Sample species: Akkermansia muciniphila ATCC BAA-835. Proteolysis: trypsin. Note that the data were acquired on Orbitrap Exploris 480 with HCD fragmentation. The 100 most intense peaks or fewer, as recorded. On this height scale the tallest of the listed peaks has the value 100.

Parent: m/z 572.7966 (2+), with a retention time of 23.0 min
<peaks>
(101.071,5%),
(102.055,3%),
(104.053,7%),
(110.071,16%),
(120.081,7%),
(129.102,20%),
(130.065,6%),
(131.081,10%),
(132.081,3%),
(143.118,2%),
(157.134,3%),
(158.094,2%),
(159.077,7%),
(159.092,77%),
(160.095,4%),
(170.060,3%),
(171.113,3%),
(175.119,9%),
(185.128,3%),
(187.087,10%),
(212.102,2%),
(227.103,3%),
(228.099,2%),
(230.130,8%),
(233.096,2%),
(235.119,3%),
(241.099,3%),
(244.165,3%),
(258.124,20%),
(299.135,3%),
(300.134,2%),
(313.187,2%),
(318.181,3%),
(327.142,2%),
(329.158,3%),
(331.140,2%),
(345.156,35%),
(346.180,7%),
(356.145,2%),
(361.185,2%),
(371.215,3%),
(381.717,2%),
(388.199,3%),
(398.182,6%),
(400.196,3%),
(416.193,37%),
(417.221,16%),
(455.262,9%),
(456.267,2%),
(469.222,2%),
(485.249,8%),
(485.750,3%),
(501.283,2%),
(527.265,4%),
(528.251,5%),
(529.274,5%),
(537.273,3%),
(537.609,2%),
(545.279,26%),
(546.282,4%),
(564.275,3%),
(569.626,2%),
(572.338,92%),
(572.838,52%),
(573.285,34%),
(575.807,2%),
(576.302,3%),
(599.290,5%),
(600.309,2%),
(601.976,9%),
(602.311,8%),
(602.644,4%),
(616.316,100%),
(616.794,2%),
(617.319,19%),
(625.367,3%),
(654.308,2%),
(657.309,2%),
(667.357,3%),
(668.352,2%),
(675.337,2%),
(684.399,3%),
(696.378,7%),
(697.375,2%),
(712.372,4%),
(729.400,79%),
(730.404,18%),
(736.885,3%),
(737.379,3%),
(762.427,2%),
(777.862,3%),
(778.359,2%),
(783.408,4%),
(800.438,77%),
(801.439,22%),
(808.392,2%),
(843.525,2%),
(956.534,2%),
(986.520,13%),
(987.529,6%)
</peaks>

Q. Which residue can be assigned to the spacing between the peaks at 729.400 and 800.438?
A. Difference 71.038, in line with alanine (A) (residue mass 71.037).

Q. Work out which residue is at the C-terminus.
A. Arginine [R].

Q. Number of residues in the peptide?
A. Peptide length = 11 residues.

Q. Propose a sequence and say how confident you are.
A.
  SAWAIAQAGNR - very strong, 99%

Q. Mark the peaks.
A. y6 at 616.316, y7 at 729.400, immonium W at 159.092, y8 at 800.438, b4 at 416.193, b3 at 345.156, y5 at 545.279, y8 M+1 at 801.439, int(AW) at 258.124, y6 M+1 at 617.319, y7 M+1 at 730.404, y4 at 417.221, y9 at 986.520, a2 at 131.081, y1 at 175.119, y9-NH3 2+ at 485.249, int(AW-CO) at 230.130, b2 at 159.077, y3 at 346.180, y9 M+1 at 987.529, b4-H2O at 398.182, y5-NH3 at 528.251, immonium Q at 101.071, b5 at 529.274, y6-NH3 at 599.290, y5 M+1 at 546.282, immonium W M+1 at 160.095, y8-NH3 at 783.408, y7-NH3 at 712.372, y3-NH3 at 329.158, y4-NH3 at 400.196, a4 at 388.199, int(AI-CO) at 157.134, y9-NH3 2+ M+1 at 485.750, int(AI) at 185.128, y1-NH3 at 158.094, a5 at 501.283, int(IAQ) at 313.187, b6 at 600.309, b3-H2O at 327.142

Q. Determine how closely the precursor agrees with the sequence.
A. The error is +0.1 ppm relative to the theoretical m/z of 572.7965.

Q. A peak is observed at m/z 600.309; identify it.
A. What appears at m/z 600.309 is b6, namely the first 6 residues (SAWAIA), charge 1+.

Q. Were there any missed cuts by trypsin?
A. It has none.

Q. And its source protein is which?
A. Tetratricopeptide TPR_2 repeat protein (Amuc_1240, B2URI0), residues 419 to 429.